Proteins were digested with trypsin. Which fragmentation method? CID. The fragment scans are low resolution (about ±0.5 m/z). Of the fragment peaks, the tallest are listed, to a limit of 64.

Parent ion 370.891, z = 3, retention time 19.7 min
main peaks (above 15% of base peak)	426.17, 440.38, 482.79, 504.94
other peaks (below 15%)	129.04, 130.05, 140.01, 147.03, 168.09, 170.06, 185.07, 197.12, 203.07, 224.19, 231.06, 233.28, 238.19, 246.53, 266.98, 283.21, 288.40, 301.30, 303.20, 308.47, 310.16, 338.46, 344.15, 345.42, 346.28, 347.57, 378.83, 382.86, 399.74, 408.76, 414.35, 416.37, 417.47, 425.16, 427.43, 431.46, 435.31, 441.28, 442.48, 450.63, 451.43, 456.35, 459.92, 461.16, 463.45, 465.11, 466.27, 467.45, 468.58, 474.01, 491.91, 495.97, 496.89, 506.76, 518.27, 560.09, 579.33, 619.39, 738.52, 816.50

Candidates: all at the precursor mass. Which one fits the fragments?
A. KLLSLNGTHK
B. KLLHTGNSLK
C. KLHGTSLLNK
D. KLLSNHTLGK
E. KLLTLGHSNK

Candidate B. Match counts for b and y ions: 7 for A, 14 for B, 7 for C, 7 for D and 7 for E.

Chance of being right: 0.90
Could also be: KLLHTGNSIK [0.05]
Peak assignments, taking the likeliest candidate:
b9++ or y9-H2O++: 482.79
b8++ or y8-H2O++: 426.17
b7++: 382.86
y9++: 491.91
y4++: 231.06
y8++: 435.31
y6++: 310.16
y6+: 619.39
y5+: 518.27
y1-H2O+: 129.04
y7++: 378.83
y1+: 147.03
b2-H2O+: 224.19